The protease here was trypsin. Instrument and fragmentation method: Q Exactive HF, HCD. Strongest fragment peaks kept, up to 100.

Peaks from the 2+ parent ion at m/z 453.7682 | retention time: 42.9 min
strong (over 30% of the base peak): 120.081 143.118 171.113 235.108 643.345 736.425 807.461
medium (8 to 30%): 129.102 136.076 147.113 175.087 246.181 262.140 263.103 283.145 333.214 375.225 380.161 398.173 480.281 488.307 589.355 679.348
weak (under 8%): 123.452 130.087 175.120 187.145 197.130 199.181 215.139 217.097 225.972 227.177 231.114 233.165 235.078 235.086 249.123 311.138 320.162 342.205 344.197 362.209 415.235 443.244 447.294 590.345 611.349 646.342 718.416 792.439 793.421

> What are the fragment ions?
147.11 y1
262.14 y2
375.23 y3
488.31 y4
589.36 y5
736.43 y6
807.46 y7
171.11 b2
129.10 y1-H2O
130.09 y1-NH3
718.42 y6-H2O
143.12 a2
187.15 TL-CO internal
197.13 TL-H2O internal
199.18 LL-CO internal
215.14 TL internal
227.18 LL internal
231.11 FT-H2O internal
249.12 FT internal
320.16 AFT internal
342.21 LLD internal
344.20 FTL-H2O internal
362.21 FTL internal
120.08 immonium F

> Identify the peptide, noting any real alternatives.
VAFTLLDK
Reliability: firm, 99%

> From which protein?
Putative synaptobrevin-like YKT6 isoform 3 (SMAX5B_010458, A0A2U9BTC4), residues 89 to 96; it is shared, with other genes numbering 2.

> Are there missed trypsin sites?
None.